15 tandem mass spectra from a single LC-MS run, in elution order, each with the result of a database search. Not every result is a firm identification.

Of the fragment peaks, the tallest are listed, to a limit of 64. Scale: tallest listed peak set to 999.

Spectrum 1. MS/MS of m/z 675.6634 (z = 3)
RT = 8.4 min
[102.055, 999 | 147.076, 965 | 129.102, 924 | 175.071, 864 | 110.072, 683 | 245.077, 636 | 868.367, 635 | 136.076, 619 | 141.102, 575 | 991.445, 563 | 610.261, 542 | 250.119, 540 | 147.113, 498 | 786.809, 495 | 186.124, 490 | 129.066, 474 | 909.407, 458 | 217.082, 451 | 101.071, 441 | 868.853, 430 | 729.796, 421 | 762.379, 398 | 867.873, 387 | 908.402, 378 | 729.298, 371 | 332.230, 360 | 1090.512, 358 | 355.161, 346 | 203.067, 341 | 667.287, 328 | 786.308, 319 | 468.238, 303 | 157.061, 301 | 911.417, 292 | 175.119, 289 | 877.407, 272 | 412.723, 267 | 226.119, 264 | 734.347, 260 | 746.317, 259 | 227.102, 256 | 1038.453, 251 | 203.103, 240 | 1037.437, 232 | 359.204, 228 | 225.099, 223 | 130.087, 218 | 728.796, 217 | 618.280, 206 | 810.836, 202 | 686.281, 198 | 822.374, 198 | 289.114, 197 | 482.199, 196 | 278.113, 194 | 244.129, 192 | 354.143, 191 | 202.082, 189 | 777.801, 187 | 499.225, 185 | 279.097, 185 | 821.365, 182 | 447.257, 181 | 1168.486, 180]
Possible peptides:
- KQIDQH(+57.02)QVNDTTQQER, probability 0.20
- KQID(+57.02)QHQVNDTTQQER, probability 0.05
- K(+57.02)QIDQHQVNDTTQQER, probability 0.05
What each peak is under the best match:
101.071 imm(Q)
102.055 imm(E)
110.072 imm(H)
175.119 y1
468.238 b7 2+
762.379 y6
877.407 y7
991.445 y8
1090.512 y9

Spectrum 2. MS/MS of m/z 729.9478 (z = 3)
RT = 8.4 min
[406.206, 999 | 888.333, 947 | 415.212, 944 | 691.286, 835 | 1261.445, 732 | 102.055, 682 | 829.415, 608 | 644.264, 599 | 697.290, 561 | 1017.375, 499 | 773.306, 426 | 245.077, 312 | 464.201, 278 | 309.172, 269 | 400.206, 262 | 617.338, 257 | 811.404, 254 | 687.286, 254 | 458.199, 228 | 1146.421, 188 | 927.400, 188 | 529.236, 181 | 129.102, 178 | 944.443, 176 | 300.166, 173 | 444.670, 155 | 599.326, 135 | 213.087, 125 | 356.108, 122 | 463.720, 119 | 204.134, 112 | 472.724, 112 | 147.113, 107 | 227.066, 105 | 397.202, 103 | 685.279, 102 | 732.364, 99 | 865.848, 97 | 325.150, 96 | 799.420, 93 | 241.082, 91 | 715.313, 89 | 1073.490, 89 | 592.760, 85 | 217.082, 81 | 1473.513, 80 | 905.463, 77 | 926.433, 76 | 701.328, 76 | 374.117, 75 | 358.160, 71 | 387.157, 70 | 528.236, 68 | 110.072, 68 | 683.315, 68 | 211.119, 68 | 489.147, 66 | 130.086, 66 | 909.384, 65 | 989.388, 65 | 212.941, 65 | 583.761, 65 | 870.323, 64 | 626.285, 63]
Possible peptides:
- ARDDADEDEEDPDTRS(+79.97)SGK, probability 0.50
- ARDDADEDEEDPDTRSS(+79.97)GK, probability 0.40
- ARDDADEDEEDPDT(+79.97)RSSGK, probability 0.10
What each peak is under the best match:
102.055 imm(E)
129.102 y1-H2O
130.086 y1-NH3
147.113 y1
204.134 y2
211.119 b2-NH3
213.087 int. DP
217.082 int. DT
227.066 int. DE-H2O
245.077 int. DE
309.172 y6-H3PO4 2+
356.108 int. EDE-H2O
358.160 y6 2+
374.117 int. EDE
387.157 b7 2+
415.212 y8-H3PO4 2+
444.670 b8 2+
458.199 b4
464.201 y8 2+
472.724 y9-H3PO4 2+
489.147 int. DEDE
529.236 b5
617.338 y6-H3PO4
644.264 b6
697.290 prec-H3PO4 3+
715.313 y6
732.364 y7-H3PO4
773.306 b7
829.415 y8-H3PO4
865.848 b15 2+
870.323 b8-H2O
888.333 b8
909.384 y8-H2O
927.400 y8
944.443 y9-H3PO4
1017.375 b9
1073.490 y10-H3PO4
1146.421 b10
1261.445 b11
1473.513 b13

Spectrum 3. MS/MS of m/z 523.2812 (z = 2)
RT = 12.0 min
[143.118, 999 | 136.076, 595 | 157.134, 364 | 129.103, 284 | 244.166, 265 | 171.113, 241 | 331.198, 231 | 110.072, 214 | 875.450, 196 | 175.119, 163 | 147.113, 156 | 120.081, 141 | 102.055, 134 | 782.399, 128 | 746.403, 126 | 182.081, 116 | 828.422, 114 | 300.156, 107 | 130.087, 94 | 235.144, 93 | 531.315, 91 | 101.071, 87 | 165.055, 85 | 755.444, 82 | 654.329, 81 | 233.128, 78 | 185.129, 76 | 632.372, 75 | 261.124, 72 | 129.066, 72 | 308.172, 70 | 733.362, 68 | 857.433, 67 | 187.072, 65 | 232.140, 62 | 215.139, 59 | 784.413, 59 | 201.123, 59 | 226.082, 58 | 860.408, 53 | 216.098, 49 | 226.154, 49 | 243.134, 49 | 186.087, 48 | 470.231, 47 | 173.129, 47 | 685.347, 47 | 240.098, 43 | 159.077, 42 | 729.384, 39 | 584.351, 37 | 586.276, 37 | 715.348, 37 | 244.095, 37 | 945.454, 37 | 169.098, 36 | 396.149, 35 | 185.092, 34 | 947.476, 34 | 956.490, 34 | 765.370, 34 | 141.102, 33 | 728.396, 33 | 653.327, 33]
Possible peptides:
- GIENTSLSPK, probability 0.99
Molecular formula: C44H76N12O17 | Mass error: +2.6 ppm | Intensity explained: 45% | Cleavages seen: 6 of 9 | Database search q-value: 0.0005 | Order taken from the database: G1-I2, N4-T5, S6-L7
What each peak is:
102.055 imm(E)
129.103 y1-H2O
130.087 y1-NH3
143.118 a2
147.113 y1
171.113 b2
226.154 y2-H2O
244.166 y2
300.156 b3
308.172 y6-NH3 2+
331.198 y3
531.315 y5
728.396 y7-H2O
729.384 y7-NH3
746.403 y7
857.433 y8-H2O
875.450 y8

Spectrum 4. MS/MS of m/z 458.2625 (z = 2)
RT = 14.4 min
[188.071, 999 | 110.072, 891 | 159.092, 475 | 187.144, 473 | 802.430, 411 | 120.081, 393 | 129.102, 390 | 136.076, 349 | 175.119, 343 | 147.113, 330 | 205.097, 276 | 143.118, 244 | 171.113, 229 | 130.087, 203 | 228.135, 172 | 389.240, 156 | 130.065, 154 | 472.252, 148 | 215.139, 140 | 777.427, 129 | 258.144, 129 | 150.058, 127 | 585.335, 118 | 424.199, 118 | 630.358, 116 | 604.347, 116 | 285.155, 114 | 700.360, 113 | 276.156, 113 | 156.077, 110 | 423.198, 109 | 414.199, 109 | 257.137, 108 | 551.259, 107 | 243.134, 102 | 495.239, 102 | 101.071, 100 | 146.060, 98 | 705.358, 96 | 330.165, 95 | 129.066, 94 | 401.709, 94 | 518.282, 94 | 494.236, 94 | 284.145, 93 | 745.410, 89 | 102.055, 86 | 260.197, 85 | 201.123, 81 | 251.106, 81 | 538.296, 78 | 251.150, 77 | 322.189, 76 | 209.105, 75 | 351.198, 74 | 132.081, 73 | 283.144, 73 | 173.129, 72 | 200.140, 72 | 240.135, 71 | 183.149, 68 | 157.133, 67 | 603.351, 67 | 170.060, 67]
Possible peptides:
- LGNLEIEK, probability 0.99
Molecular formula: C40H70N10O14 | Mass error: +3.4 ppm | Intensity explained: 24% | Cleavages seen: 7 of 7 | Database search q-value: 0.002 | Order taken from the database: none
What each peak is:
102.055 imm(E)
129.102 y1-H2O
130.087 y1-NH3
143.118 a2
147.113 y1
171.113 b2
258.144 y2-H2O
276.156 y2
285.155 b3
389.240 y3
518.282 y4
745.410 y6
802.430 y7

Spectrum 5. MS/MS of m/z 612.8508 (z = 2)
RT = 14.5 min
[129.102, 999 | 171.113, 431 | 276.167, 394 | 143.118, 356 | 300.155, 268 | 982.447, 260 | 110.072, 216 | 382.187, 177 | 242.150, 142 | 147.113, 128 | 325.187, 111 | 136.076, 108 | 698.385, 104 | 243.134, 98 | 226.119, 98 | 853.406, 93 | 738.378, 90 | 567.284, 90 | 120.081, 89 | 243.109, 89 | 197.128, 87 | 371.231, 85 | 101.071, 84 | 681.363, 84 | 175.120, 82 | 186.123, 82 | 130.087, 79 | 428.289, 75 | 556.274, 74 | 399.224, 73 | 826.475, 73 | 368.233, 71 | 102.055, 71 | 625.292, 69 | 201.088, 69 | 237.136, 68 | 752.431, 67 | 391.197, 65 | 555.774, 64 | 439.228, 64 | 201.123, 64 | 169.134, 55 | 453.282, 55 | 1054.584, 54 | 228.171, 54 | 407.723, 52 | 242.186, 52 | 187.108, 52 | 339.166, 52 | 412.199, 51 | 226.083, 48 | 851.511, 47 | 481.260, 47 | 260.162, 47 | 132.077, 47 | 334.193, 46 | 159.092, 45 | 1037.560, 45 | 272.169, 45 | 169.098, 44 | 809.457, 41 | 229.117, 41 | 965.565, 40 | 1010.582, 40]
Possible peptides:
- VAEVKPQVNQI, probability 0.99
Molecular formula: C54H93N15O17 | Mass error: -0.3 ppm | Intensity explained: 34% | Cleavages seen: 6 of 10 | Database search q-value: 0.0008 | Order taken from the database: V1-A2, P6-Q7, V8-N9, Q10-I11
What each peak is:
101.071 imm(Q)
102.055 imm(E)
143.118 a2
171.113 b2
242.150 y2-H2O
243.134 y2-NH3
260.162 y2
300.155 b3
325.187 int. PQV
371.231 a4
399.224 b4
439.228 int. PQVN
453.282 int. VKPQ
681.363 y6-NH3
698.385 y6
752.431 b7
809.457 y7-NH3
826.475 y7
1037.560 y9-NH3
1054.584 y9

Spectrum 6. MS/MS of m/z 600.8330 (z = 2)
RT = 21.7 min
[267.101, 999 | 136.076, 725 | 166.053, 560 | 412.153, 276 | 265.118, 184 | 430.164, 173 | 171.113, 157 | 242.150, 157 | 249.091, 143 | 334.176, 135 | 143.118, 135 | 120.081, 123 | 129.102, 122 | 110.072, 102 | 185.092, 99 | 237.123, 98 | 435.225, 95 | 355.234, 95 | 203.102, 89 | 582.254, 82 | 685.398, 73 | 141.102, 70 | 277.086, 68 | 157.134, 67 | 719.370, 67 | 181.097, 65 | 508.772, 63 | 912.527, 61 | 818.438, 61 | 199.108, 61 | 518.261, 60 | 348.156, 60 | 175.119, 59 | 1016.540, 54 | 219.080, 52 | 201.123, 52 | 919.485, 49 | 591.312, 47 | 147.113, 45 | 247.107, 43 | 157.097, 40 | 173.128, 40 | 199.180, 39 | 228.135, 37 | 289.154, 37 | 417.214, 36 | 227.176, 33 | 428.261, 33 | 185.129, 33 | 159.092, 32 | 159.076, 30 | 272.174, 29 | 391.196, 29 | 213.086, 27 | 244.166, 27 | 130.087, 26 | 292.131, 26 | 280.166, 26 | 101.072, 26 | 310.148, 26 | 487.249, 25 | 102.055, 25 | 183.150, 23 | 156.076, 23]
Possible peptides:
- ALPTVQSLSER, probability 0.90
Molecular formula: C51H89N15O18 | Mass error: +0.4 ppm | Intensity explained: 9% | Cleavages seen: 7 of 10 | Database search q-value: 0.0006 | Order taken from the database: A1-L2, S7-L8, S9-E10
What each peak is:
101.072 imm(Q)
102.055 imm(E)
157.134 a2
175.119 y1
185.129 b2
391.196 y3
487.249 y4-NH3
508.772 y9 2+
591.312 y5
719.370 y6
818.438 y7
919.485 y8
1016.540 y9

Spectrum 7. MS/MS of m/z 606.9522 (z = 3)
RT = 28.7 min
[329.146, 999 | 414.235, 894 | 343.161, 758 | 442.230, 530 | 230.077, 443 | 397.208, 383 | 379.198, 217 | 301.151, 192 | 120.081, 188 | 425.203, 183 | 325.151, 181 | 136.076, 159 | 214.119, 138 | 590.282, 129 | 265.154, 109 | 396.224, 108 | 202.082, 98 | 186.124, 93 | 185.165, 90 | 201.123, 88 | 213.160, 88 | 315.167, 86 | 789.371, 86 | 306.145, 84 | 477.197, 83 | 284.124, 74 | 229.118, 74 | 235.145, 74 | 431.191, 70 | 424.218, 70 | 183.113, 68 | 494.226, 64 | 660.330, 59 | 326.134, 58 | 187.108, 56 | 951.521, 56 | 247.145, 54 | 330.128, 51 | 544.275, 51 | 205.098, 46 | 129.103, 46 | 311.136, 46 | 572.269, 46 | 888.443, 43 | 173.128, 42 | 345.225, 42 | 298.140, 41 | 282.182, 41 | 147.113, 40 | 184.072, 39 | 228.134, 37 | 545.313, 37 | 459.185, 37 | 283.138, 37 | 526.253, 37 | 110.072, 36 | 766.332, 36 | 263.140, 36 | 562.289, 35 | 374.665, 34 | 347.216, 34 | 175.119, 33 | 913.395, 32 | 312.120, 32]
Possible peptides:
- HAC(+57.02)IGGTSFVEDAEGLR, probability 0.65
What each peak is:
110.072 imm(H)
120.081 imm(F)
175.119 y1
345.225 y3
545.313 y5
660.330 y6
766.332 b15 2+
789.371 y7
888.443 y8
913.395 b9-H2O

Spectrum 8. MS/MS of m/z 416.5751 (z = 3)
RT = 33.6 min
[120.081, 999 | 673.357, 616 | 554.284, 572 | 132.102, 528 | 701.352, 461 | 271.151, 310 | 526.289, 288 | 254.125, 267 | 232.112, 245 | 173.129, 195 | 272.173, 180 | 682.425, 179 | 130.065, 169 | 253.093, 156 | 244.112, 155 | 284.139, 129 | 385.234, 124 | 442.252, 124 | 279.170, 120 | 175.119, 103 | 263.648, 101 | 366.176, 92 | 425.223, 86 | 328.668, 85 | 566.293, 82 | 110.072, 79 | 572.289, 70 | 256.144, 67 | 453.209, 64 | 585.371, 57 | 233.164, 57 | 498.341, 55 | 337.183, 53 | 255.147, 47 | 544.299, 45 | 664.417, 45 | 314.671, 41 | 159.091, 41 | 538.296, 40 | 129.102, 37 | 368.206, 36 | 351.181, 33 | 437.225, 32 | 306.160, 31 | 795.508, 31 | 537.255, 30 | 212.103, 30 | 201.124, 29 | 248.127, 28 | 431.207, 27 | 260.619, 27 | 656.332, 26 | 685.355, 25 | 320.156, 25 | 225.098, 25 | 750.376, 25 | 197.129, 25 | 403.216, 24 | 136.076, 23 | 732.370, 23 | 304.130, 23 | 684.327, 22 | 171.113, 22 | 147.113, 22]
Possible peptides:
- SIDHLPSLLPR, probability 0.98
Molecular formula: C56H94N16O16 | Mass error: +0.1 ppm | Intensity explained: 16% | Cleavages seen: 7 of 10 | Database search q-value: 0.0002 | Order taken from the database: S1-I2, D3-H4
What each peak is:
110.072 imm(H)
173.129 a2
175.119 y1
201.124 b2
255.147 y2-NH3
272.173 y2
453.209 b4
498.341 y4
538.296 a5
566.293 b5
585.371 y5
664.417 y6-H2O
682.425 y6
732.370 b7-H2O
750.376 b7
795.508 y7

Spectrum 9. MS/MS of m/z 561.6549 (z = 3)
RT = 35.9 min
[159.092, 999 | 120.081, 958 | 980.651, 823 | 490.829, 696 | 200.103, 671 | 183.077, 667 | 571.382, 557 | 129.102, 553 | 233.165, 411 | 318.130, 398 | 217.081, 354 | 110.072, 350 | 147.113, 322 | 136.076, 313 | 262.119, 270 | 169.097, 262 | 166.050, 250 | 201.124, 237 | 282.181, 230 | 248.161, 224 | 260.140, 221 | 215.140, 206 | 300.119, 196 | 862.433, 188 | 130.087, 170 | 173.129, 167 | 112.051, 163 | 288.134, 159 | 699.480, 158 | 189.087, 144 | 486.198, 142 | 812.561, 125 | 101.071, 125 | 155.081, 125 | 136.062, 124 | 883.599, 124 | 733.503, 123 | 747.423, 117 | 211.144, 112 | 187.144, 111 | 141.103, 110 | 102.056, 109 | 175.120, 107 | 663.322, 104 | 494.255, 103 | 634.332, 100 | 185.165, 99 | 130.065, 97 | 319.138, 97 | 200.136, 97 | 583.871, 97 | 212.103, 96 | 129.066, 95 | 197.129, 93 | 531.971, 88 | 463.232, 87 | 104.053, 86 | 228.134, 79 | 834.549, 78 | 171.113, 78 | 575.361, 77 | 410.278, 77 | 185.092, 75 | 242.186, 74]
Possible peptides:
- AQSETWPAIKPLLTK, probability 0.99
Molecular formula: C78H127N19O22 | Mass error: +1.5 ppm | Intensity explained: 50% | Cleavages seen: 9 of 14 | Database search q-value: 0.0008 | Order taken from the database: A1-Q2, S3-T5, P11-L13
What each peak is:
101.071 imm(Q)
102.056 imm(E)
129.102 y1-H2O
130.087 y1-NH3
147.113 y1
159.092 imm(W)
183.077 b2-NH3
200.103 b2
248.161 y2
282.181 int. PAI
300.119 int. SET-H2O
318.130 int. SET
410.278 int. PAIK
490.829 y9 2+
571.382 y5
575.361 y10-NH3 2+
583.871 y10 2+
699.480 y6
812.561 y7
883.599 y8
980.651 y9

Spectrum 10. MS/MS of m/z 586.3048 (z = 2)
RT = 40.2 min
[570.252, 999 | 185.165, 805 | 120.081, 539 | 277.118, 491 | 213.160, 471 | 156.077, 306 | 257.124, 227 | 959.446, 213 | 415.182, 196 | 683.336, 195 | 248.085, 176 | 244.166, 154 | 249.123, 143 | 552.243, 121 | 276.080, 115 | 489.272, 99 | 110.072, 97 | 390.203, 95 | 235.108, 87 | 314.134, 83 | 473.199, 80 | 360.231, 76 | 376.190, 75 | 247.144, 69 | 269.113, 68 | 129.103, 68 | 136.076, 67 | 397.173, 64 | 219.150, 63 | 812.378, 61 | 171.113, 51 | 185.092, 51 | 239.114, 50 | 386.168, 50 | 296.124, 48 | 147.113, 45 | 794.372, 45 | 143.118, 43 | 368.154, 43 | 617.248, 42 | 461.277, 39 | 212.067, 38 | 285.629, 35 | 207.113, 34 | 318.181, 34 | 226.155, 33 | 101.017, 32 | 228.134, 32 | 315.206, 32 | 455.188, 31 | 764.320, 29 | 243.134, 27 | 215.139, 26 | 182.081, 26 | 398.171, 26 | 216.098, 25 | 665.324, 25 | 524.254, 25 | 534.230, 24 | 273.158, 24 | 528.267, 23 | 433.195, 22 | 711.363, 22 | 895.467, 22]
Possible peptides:
- IVFEIPSETH, probability 0.99
Molecular formula: C54H82N12O17 | Mass error: +2.5 ppm | Intensity explained: 80% | Cleavages seen: 8 of 9 | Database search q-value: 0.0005 | Order taken from the database: I1-V2
What each peak is:
110.072 imm(H)
120.081 imm(F)
156.077 y1
185.092 int. PS
185.165 a2
213.160 b2
215.139 int. EI-CO
219.150 int. VF-CO
239.114 y2-H2O
243.134 int. EI
247.144 int. VF
249.123 int. FE-CO
257.124 y2
277.118 int. FE
285.629 y5 2+
296.124 int. PSE-H2O
314.134 int. PSE
360.231 b3
368.154 y3-H2O
376.190 int. VFE
386.168 y3
390.203 int. FEI
415.182 int. PSET
455.188 y4-H2O
461.277 a4
473.199 y4
489.272 b4
552.243 y5-H2O
570.252 y5
665.324 y6-H2O
683.336 y6
794.372 y7-H2O
812.378 y7
959.446 y8

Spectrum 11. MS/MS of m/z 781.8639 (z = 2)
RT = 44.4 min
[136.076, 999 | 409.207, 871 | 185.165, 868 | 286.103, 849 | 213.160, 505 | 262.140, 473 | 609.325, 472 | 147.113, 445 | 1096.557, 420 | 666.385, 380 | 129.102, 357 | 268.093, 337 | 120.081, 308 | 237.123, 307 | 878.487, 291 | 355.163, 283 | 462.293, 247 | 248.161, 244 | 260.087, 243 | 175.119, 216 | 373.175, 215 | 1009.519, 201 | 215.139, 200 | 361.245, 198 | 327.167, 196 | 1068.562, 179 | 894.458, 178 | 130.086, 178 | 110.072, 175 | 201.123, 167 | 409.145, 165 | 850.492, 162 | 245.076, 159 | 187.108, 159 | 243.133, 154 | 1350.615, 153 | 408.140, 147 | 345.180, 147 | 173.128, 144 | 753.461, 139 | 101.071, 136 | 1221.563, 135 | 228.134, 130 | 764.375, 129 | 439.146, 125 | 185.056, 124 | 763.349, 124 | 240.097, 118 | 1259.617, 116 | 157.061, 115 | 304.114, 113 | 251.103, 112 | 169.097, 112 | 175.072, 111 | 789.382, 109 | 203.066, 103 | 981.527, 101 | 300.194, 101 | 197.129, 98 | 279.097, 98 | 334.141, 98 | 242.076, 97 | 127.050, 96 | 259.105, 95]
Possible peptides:
- DSTYSMS(+27.99)STLTLTK, probability 0.25
- DSTYSMSS(+27.99)TLTLTK, probability 0.25
- DSTYS(+27.99)MSSTLTLTK, probability 0.25
- DSTYSMSST(+27.99)LTLTK, probability 0.10
What each peak is under the best match:
129.102 y1-H2O
130.086 y1-NH3
136.076 imm(Y)
147.113 y1
175.072 a2
185.056 b2-H2O
203.066 b2
248.161 y2
286.103 b3-H2O
304.114 b3
361.245 y3
462.293 y4
878.487 y8
1009.519 y9
1096.557 y10
1259.617 y11

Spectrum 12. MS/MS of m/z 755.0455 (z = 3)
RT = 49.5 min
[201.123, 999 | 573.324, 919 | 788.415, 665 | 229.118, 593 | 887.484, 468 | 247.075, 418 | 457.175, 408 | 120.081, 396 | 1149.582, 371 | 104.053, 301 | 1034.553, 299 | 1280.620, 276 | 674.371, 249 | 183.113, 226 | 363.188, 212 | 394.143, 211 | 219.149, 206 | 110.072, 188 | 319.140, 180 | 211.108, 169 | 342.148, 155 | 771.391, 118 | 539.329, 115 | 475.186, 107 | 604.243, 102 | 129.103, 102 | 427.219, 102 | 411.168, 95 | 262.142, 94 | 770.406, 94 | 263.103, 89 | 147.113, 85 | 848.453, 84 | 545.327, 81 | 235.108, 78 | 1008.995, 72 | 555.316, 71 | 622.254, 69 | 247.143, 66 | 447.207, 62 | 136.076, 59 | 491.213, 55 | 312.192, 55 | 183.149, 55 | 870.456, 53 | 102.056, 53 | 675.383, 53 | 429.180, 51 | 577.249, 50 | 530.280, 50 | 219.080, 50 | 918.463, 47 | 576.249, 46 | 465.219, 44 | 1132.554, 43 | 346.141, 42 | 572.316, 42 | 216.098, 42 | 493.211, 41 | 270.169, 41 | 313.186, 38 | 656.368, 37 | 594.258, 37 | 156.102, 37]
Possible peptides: none found

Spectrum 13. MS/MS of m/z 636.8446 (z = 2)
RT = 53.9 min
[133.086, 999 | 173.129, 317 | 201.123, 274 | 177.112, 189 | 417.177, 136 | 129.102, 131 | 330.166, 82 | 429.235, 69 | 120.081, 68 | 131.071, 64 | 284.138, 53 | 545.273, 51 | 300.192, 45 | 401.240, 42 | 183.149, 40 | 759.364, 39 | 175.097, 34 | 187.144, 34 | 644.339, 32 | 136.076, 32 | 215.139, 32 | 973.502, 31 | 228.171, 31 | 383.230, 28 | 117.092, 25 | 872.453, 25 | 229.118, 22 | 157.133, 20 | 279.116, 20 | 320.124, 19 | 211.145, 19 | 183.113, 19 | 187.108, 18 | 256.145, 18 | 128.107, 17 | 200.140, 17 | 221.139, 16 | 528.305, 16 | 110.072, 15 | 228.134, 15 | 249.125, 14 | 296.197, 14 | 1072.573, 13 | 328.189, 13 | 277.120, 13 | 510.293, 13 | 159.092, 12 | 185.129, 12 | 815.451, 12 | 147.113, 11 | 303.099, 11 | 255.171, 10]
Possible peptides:
- SIVTLDVKPWD, probability 0.99
Molecular formula: C59H93N13O18 | Mass error: -1.2 ppm | Intensity explained: 38% | Cleavages seen: 8 of 10 | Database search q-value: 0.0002 | Order taken from the database: S1-I2, W10-D11
What each peak is:
159.092 imm(W)
173.129 a2
183.113 b2-H2O
201.123 b2
300.192 b3
320.124 y2
328.189 int. LDV
330.166 int. TLD
383.230 b4-H2O
401.240 b4
417.177 y3
429.235 int. VTLD
545.273 y4
644.339 y5
759.364 y6
872.453 y7
973.502 y8
1072.573 y9

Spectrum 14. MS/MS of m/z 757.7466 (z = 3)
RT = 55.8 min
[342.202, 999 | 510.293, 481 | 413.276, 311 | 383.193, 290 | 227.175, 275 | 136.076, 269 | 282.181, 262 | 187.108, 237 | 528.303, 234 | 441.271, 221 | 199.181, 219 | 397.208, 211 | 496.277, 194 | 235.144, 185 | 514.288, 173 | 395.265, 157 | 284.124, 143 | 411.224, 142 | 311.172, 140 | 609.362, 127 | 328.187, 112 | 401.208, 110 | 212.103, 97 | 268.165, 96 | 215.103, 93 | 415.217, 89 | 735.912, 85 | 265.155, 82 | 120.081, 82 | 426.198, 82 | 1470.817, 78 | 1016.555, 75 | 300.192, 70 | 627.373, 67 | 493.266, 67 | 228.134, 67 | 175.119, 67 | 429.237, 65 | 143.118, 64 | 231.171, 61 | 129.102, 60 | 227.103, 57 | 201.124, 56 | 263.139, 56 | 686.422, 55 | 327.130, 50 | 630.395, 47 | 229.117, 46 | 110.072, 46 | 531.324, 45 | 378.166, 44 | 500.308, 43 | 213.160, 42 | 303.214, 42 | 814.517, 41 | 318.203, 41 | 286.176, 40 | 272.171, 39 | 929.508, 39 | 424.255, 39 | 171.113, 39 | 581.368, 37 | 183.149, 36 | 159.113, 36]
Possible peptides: unknown

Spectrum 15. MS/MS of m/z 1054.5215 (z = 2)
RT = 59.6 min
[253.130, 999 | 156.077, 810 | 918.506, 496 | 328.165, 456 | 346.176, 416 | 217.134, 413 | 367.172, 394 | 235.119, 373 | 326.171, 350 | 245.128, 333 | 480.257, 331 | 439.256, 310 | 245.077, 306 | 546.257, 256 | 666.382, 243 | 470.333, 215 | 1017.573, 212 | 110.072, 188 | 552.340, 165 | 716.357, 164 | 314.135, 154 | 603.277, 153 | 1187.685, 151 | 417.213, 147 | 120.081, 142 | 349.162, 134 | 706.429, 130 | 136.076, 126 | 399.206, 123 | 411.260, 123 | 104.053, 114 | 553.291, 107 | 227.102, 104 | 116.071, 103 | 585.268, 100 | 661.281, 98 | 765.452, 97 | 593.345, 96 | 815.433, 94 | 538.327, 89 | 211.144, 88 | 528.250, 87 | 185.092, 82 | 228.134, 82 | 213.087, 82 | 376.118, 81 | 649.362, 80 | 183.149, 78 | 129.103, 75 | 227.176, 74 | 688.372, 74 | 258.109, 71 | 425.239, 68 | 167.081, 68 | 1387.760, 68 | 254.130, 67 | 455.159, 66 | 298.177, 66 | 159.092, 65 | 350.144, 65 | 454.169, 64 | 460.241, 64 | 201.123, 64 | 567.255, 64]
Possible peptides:
- EDMPFTAEGIVPDLIINPH, probability 0.99
Molecular formula: C95H146N22O30S | Mass error: -0.5 ppm | Intensity explained: 77% | Cleavages seen: 12 of 18 | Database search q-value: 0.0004 | Order taken from the database: E1-D2, P4-T6, A7-E8, G9-I10, P12-D13
What each peak is:
104.053 imm(M)
110.072 imm(H)
120.081 imm(F)
156.077 y1
185.092 int. PD-CO
213.087 int. PD
217.134 int. PF-CO
227.176 int. LI
228.134 int. IN
235.119 y2-H2O
245.077 b2
245.128 int. PF
253.130 y2
258.109 int. AEG
326.171 int. PDL
328.165 int. PFT-H2O
346.176 int. PFT
349.162 y3-H2O
350.144 y3-NH3
367.172 y3
376.118 b3
417.213 int. PFTA
425.239 int. IVPD
439.256 int. PDLI
455.159 b4-H2O
480.257 y4
546.257 int. PFTAE
552.340 int. PDLII
593.345 y5
603.277 int. PFTAEG
666.382 int. PDLIIN
706.429 y6
918.506 y8
1017.573 y9
1187.685 y11
1387.760 y13

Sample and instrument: The sample was obtained from Saccharomyces cerevisiae. Peptides were produced with trypsin as the protease. Acquired on Q Exactive HF with HCD.